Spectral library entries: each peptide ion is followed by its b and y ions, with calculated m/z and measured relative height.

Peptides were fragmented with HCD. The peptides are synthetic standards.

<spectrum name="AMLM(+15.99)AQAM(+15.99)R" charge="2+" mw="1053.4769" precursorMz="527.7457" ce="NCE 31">
<mz>175.119 203.085 261.129 316.169 322.154 370.165 393.191 426.707 463.204 492.227 521.250 534.241 592.287 739.323 852.407</mz>
<height>14 55 13 23 7 17 23 38 9 5 31 3 100 58 41</height>
<annotation>"y1" "b2" "y4²⁺" "b3" "y2" "y6²⁺" "y3" "y7²⁺" "b4" "y8²⁺" "y4" "b5" "y5" "y6" "y7"</annotation>
</spectrum>

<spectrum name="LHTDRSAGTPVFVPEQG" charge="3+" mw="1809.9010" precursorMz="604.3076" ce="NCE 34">
<mz>204.098 251.150 333.140 352.198 419.712 430.193 470.236 518.762 529.262 568.296 641.831 691.365 781.395 838.417 939.464 1135.585 1282.654 1381.722</mz>
<height>41 30 4 3 2 52 41 47 3 100 43 8 2 3 29 31 15 3</height>
<annotation>"y2" "b2" "y3" "b3" "b8²⁺" "y4" "b9²⁺" "b10²⁺" "y5" "b11²⁺" "b12²⁺" "b13²⁺" "b7" "b8" "b9" "b11" "b12" "b13"</annotation>
</spectrum>

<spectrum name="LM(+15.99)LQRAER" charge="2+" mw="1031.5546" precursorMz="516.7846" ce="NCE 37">
<mz>175.119 261.127 304.162 330.183 375.199 386.725 460.243 659.358 772.442 858.450</mz>
<height>100 14 7 5 18 22 2 5 4 8</height>
<annotation>"y1" "b2" "y2" "y5²⁺" "y3" "y6²⁺" "y7²⁺" "y5" "y6" "b7"</annotation>
</spectrum>

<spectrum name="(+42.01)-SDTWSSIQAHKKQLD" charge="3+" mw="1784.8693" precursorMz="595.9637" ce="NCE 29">
<mz>134.045 245.077 247.129 346.124 375.187 484.270 503.282 540.812 584.328 627.844 631.377 720.883 768.436 771.407 828.921 839.473 967.532</mz>
<height>2 2 3 16 2 3 5 6 24 100 6 56 6 14 9 5 2</height>
<annotation>"y1" "b2" "y2" "b3" "y3" "y8²⁺" "y4" "y9²⁺" "y10²⁺" "y11²⁺" "y5" "y12²⁺" "y6" "y13²⁺" "y14²⁺" "y7" "y8"</annotation>
</spectrum>

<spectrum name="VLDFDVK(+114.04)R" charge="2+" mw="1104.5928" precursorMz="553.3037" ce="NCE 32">
<mz>175.119 213.160 328.187 389.714 417.257 503.769 516.325 590.282 631.352 778.421 893.448 1006.532</mz>
<height>7 15 11 2 6 2 16 1 22 32 100 15</height>
<annotation>"y1" "b2" "b3" "y5²⁺" "y2" "y7²⁺" "y3" "b5" "y4" "y5" "y6" "y7"</annotation>
</spectrum>

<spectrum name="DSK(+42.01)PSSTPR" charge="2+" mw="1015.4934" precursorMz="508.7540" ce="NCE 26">
<mz>203.066 272.172 322.672 373.172 373.219 407.725 460.251 547.283 644.336 814.442</mz>
<height>1 2 5 23 1 16 1 3 100 2</height>
<annotation>"b2" "y2" "y6²⁺" "b3" "y3" "y7²⁺" "y4" "y5" "y6" "y7"</annotation>
</spectrum>

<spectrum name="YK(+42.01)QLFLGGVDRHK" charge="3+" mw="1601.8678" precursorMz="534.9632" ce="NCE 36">
<mz>147.113 220.640 284.172 327.688 334.176 356.198 384.709 440.273 441.251 462.235 514.785 555.300 571.327 575.319 635.357 654.368 711.390 720.410 722.387 768.411 881.495 1028.564 1141.648</mz>
<height>5 2 6 2 40 3 12 17 13 35 8 15 8 23 5 5 22 8 8 100 38 26 10</height>
<annotation>"y1" "y3²⁺" "y2" "y5²⁺" "b2" "y6²⁺" "y7²⁺" "y3" "y8²⁺" "b3" "y9²⁺" "y4" "y10²⁺" "b4" "y11²⁺" "y5" "y6" "y12²⁺" "b5" "y7" "y8" "y9" "y10"</annotation>
</spectrum>

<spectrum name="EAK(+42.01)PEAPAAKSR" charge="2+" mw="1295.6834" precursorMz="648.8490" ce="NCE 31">
<mz>175.119 262.151 350.709 371.193 390.246 461.283 463.756 468.245 548.809 629.373 700.410 829.453 926.505</mz>
<height>2 1 2 32 2 1 24 2 12 21 13 6 100</height>
<annotation>"y1" "y2" "y7²⁺" "b3" "y3" "y4" "y9²⁺" "b4" "y10²⁺" "y6" "y7" "y8" "y9"</annotation>
</spectrum>

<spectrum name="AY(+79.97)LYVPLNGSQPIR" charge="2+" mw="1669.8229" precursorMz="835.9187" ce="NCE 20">
<mz>175.119 315.074 385.256 428.158 591.221 657.368 678.885 690.290 771.411 981.548 1014.470 1080.616 1243.679 1286.582 1356.763</mz>
<height>1 4 4 9 27 2 1 55 2 100 1 10 4 2 1</height>
<annotation>"y1" "b2" "y3" "b3" "b4" "y6" "y12²⁺" "b5" "y7" "y9" "b8" "y10" "y11" "b11" "y12"</annotation>
</spectrum>